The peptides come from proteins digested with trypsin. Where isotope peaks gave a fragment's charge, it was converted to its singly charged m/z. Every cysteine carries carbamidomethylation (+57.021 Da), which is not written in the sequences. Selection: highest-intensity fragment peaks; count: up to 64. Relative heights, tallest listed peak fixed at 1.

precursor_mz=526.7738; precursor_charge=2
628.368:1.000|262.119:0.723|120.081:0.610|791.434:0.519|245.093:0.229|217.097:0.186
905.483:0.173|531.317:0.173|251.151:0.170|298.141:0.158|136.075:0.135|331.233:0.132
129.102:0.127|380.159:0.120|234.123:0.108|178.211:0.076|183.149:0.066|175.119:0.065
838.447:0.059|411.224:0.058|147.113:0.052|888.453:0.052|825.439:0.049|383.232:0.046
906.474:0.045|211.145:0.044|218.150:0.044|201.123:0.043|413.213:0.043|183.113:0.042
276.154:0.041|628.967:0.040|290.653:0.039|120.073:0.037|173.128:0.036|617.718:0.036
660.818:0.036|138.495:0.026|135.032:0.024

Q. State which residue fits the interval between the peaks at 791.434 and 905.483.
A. Spacing 114.049 -> asparagine (N), residue mass 114.043.

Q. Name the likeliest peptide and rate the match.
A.
  FNYPAEIAK [confident]

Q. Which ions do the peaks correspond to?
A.
F immonium: 120.081
y1-H2O: 129.102
Y immonium: 136.075
y1: 147.113
y2-NH3: 201.123
y2: 218.150
a2: 234.123
b2-NH3: 245.093
b2: 262.119
int PAE: 298.141
y3: 331.233
int PAEI: 411.224
y5: 531.317
y6: 628.368
y7: 791.434
y8-NH3: 888.453
y8: 905.483

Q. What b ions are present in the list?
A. b2.